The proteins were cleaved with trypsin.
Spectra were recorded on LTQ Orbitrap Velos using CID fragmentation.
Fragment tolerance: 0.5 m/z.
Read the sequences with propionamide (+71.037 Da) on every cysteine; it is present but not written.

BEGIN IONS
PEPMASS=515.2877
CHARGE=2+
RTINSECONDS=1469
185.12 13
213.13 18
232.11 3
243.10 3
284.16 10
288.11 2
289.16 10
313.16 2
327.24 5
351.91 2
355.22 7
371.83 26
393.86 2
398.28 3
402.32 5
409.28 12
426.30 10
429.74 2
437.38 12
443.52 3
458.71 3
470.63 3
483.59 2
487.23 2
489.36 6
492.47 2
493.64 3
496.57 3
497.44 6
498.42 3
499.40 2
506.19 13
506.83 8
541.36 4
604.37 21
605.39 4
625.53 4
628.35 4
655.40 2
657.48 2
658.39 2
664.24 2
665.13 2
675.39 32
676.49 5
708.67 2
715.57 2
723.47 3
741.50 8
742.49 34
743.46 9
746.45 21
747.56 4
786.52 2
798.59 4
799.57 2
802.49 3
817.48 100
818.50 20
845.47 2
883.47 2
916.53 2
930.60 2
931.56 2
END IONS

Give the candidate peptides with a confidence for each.
IVAAADSIGGR 99%

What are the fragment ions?
* 232.11 = y2
* 289.16 = y3
* 402.32 = y4
* 489.36 = y5
* 604.37 = y6
* 675.39 = y7
* 746.45 = y8
* 817.48 = y9
* 409.28 = y9^2+
* 213.13 = b2
* 284.16 = b3
* 355.22 = b4
* 426.30 = b5
* 541.36 = b6
* 628.35 = b7
* 741.50 = b8
* 798.59 = b9
* 658.39 = y7-17
* 723.47 = b8-18
* 185.12 = a2
* 327.24 = a4
* 506.19 = precursor-18^2+
* 605.39 = y6 13C
* 676.49 = y7 13C
* 747.56 = y8 13C
* 799.57 = b9 13C
* 818.50 = y9 13C

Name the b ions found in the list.
b2, b3, b4, b5, b6, b7, b8 and b9.